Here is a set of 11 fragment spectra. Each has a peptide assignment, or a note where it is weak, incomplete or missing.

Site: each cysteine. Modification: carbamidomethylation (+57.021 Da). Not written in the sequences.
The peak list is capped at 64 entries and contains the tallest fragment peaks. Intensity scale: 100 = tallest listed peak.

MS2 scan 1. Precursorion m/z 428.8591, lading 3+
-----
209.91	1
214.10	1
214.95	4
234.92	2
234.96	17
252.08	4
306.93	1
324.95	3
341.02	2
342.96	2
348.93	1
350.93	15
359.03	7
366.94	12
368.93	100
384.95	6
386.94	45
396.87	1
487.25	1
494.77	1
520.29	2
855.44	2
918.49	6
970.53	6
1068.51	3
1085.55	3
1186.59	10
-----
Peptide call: not identified
Neutral mass: 1283.555 Da

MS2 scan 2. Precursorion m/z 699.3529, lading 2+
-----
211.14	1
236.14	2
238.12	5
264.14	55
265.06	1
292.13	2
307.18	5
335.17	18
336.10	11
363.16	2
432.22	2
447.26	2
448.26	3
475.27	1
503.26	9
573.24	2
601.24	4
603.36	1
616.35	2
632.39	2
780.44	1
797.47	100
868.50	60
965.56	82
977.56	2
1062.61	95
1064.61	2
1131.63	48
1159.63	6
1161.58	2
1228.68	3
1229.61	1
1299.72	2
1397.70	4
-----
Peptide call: unknown
Neutral mass: 1396.691 Da

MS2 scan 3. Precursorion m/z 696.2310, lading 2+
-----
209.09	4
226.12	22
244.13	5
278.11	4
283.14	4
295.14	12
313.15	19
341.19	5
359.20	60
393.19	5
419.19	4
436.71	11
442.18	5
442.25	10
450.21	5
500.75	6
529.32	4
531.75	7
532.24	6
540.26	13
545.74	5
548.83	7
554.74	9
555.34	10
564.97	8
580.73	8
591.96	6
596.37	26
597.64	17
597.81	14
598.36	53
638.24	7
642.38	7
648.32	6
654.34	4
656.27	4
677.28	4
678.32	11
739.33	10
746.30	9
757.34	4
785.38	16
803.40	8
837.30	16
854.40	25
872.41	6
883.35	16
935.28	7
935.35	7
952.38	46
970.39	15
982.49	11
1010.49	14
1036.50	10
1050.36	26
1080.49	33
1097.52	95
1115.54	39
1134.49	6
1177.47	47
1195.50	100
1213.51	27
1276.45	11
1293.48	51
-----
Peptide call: not identified
Neutral mass: 1390.447 Da

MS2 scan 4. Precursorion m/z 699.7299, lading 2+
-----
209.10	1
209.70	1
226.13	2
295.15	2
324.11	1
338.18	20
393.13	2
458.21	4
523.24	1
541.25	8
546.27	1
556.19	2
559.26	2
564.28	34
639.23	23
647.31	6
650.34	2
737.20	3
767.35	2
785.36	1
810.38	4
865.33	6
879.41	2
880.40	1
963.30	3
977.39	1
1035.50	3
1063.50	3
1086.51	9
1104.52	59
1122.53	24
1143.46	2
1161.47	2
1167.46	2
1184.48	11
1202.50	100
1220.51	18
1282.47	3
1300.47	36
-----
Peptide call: no peptide assigned
Neutral mass: 1397.445 Da

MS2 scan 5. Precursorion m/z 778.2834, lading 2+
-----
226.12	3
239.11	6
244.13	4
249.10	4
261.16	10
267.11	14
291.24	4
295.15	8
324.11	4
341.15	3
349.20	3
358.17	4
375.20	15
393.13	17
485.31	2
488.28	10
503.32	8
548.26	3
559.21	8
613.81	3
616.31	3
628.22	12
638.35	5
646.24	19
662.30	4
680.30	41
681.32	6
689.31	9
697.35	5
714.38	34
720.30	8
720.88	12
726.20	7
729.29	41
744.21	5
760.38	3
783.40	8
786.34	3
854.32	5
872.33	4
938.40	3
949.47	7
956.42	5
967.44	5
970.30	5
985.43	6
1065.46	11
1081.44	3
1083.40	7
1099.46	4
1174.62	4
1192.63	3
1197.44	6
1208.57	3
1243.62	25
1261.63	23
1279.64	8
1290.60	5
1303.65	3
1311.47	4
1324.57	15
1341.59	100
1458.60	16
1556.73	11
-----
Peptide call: no confident match
Neutral mass: 1554.552 Da

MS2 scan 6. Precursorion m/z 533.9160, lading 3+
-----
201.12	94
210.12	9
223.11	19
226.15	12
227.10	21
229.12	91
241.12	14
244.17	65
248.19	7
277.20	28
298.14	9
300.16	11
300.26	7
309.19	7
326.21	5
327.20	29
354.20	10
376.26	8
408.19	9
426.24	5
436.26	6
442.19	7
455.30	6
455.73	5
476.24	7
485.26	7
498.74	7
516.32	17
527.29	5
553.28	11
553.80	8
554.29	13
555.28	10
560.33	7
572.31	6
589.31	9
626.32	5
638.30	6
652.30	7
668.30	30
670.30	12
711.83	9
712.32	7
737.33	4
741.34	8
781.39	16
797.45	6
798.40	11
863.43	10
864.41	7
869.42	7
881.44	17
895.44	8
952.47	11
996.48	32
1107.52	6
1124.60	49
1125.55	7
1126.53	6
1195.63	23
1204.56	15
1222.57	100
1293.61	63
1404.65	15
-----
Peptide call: no reliable match
Neutral mass: 1598.726 Da

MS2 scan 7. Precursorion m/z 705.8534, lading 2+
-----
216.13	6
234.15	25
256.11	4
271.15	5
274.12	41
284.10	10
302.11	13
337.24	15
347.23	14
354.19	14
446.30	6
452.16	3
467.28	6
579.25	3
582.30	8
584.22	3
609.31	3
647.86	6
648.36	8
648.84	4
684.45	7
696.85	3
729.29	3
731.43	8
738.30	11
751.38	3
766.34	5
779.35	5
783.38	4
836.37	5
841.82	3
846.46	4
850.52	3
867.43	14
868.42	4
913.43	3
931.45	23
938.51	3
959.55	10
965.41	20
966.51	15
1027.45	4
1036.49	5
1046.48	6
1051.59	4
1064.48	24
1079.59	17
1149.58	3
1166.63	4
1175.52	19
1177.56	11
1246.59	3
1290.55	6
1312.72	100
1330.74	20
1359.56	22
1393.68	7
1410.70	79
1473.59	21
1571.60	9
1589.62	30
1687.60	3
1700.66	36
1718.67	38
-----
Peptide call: SGLERKPES(+79.97)LSK
How sure: weak, 50%
Alternatives: S(+79.97)GLERKPESLSK, very weak, 15%
The peaks do not settle the modification site.
Neutral mass: 1409.692 Da
Annotation (first sequence): precursor+ = 1410.70; y2+ = 234.15; b9+ = 1064.48; b10-H3PO4+ = 1079.59; b9-H3PO4+ = 966.51; y3+ = 347.23; b10+ = 1177.56; y2-H2O+ = 216.13; a9+ = 1036.49; y7+ = 868.42; b11-H3PO4+ = 1166.63; b11-H2O+ = 1246.59; precursor-H2O++ = 696.85

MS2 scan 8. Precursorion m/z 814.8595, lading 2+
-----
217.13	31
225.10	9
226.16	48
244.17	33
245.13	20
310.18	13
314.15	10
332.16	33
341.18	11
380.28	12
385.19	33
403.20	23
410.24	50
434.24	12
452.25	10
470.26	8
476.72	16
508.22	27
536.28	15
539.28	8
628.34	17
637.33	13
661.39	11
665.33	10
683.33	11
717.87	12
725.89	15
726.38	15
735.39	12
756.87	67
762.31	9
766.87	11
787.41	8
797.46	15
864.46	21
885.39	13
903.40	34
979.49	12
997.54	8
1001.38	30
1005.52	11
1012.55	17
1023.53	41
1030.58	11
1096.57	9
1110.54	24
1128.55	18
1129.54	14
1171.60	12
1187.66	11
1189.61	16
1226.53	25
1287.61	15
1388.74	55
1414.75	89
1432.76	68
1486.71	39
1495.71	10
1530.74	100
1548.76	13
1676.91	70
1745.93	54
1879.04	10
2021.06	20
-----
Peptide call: not identified
Neutral mass: 1627.704 Da

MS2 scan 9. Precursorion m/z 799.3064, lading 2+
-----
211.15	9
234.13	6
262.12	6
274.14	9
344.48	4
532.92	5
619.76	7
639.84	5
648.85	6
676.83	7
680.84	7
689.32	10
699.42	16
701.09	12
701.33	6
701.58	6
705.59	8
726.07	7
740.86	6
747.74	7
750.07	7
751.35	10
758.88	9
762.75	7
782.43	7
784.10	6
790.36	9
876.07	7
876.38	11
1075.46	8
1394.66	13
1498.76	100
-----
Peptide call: unassigned
Neutral mass: 1596.598 Da

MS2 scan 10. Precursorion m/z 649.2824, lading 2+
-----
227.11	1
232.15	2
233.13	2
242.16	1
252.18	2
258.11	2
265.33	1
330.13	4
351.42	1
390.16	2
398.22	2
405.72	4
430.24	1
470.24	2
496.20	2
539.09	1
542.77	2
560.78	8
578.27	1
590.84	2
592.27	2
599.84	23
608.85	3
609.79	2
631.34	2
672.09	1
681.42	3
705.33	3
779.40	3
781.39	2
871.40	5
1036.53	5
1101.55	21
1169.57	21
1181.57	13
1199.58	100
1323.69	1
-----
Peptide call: no peptide assigned
Neutral mass: 1296.550 Da

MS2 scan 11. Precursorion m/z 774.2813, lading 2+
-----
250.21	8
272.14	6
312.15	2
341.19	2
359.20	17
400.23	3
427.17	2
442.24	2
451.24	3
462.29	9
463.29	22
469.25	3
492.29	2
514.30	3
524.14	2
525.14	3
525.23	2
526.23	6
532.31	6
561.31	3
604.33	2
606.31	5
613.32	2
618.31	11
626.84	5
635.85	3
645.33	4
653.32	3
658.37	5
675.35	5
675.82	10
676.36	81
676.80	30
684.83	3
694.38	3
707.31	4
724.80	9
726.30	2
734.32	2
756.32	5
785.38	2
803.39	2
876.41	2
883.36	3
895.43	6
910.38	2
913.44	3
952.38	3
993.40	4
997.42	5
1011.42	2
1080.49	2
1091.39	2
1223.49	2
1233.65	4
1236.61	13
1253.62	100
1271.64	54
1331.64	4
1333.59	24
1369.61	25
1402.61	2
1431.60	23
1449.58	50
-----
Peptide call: none found
Neutral mass: 1546.548 Da

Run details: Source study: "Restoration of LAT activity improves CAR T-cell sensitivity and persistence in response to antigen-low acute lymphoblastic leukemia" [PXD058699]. The analysed material came from Homo sapiens. The sample was digested using trypsin. Instrument used: Q Exactive HF-X. Processing: isotope clusters collapsed and converted to charge 1; other peaks left as measured.